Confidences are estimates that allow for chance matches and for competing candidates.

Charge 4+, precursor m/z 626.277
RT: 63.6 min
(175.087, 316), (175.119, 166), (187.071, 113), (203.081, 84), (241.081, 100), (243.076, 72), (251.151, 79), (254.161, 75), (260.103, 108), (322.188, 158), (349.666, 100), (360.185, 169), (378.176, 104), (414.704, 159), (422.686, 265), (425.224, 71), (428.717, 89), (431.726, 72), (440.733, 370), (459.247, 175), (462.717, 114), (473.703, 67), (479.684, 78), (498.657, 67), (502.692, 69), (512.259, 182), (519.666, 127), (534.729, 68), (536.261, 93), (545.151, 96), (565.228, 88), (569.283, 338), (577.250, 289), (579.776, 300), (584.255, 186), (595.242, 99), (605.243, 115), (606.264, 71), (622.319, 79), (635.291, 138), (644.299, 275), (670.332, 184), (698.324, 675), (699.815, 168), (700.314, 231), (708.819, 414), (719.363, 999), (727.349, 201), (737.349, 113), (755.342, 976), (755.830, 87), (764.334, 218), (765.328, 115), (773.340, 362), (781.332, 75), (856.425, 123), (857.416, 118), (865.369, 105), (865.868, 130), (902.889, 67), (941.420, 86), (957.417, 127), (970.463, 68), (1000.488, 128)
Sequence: RPGGGSGEGW[Oxidation]EEESTNHPYHFR 75%; else anything else 25%
Observed mass: 2501.079 Da
Ion assignments: 175.119 y1 | 187.071 int GE | 254.161 b2 | 260.103 int GW[Oxidation] | 322.188 y2 | 349.666 b8++ | 360.185 y5++ | 378.176 b9++ | 425.224 b5 | 428.717 y6++ | 459.247 y3 | 512.259 b6 | 534.729 b11-H2O++ | 536.261 y8++ | 569.283 b7 | 579.776 y9++ | 595.242 b17+++ | 635.291 y10-H2O++ | 644.299 y10++ | 670.332 a8 | 698.324 b8 | 699.815 y11-H2O++ | 700.314 y11-H2O++ iso1 | 708.819 y11++ | 719.363 y5 | 727.349 a9 | 755.342 b9 | 764.334 y12-H2O++ | 773.340 y12++ | 856.425 y6 | 865.369 y13-H2O++ | 865.868 y13-NH3++ | 902.889 y14++ | 957.417 b10 | 970.463 y7

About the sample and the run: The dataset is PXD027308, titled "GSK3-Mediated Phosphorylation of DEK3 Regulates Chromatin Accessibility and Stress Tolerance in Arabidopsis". The sample was sourced from Arabidopsis thaliana. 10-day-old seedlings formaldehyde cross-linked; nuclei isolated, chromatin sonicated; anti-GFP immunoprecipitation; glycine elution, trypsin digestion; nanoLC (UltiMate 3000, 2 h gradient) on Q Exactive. The sample: material: seedling nuclei; time: 10 days old; genotype: DEK3 T313D-GFP (phospho-mimic); treatment: GFP immunoprecipitation; extract: anti-GFP pull-down of cross-linked nuclear extract. Protease: trypsin. The fragmentation method was HCD, and the measurements were made on Q Exactive.